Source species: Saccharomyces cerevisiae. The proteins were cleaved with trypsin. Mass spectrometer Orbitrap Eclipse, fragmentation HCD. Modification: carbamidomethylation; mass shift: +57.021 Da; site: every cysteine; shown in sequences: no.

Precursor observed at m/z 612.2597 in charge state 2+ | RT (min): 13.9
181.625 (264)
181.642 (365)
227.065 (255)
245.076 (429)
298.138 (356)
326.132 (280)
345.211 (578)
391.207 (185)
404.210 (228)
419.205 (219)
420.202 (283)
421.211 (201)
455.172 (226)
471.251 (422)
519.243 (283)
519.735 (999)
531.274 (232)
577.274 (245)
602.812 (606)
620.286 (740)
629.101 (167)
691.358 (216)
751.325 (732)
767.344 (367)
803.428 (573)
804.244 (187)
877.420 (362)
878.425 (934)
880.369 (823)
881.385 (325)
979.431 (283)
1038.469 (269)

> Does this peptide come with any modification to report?
None.

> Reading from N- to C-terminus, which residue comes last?
Lysine [K].

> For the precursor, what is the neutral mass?
1222.505 Da, the result of (m/z minus 1.00728) times 2.

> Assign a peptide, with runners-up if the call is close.
#1 EDVEMTDEGAK (99%)

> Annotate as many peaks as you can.
* 227.065 = b(2)-H2O
* 245.076 = b(2)
* 326.132 = b(3)-H2O
* 404.210 = y(4)
* 455.172 = b(4)-H2O
* 519.243 = y(5)
* 620.286 = y(6)
* 751.325 = y(7)
* 880.369 = y(8)
* 979.431 = y(9)

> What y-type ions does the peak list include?
y4, y5, y6, y7, y8 and y9.

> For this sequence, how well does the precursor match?
Using the theoretical m/z of 612.2585, one obtains an error of +2.0 ppm.